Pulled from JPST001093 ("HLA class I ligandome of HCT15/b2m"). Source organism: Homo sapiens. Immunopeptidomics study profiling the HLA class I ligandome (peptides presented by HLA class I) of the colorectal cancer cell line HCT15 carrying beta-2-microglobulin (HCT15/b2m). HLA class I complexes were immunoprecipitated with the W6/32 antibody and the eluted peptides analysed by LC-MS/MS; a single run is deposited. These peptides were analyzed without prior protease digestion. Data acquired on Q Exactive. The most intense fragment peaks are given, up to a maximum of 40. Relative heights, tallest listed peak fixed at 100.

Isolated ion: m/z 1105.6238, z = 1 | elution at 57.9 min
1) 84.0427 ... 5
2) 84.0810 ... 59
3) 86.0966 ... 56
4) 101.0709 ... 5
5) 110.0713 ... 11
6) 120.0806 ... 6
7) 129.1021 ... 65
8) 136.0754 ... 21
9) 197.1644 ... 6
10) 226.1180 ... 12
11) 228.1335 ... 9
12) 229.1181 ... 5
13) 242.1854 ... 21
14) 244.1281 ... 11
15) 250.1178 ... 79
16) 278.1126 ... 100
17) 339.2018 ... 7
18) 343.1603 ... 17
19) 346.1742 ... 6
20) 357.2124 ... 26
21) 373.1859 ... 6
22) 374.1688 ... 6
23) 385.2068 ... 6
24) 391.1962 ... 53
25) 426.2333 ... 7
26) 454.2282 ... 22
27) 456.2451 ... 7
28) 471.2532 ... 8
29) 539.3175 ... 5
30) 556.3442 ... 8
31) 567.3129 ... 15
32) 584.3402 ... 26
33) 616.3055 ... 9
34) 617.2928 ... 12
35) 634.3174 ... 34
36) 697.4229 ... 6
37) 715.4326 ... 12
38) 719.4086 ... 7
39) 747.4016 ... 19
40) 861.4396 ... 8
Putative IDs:
1) NYIKDLNIL (0.99)
Modified residues: none; Molecular formula: C51H84N12O15; Monoisotopic mass: 1104.6179 Da; Precursor mass error: -1.3 ppm; Explained intensity: 72%; Protein: CTD small phosphatase-like protein 2 (CTDSPL2, Q05D32); Residues: 385-393; Measured neutral mass: 1104.617 Da
Peak assignments:
- Imm-K-NH3, 84.0810
- Imm-L/I, 86.0966
- Imm-Y, 136.0754
- internal-LN, 228.1335
- internal-DL, 229.1181
- internal-IK, 242.1854
- internal-KD, 244.1281
- a2, 250.1178
- b2, 278.1126
- internal-DLN, 343.1603
- internal-IKD, 357.2124
- b3, 391.1962
- internal-DLNI, 456.2451
- internal-KDLN, 471.2532
- b5-H2O, 616.3055
- b5-NH3, 617.2928
- b5, 634.3174
- y6-H2O, 697.4229
- y6, 715.4326
- a6, 719.4086
- b6, 747.4016
- b7, 861.4396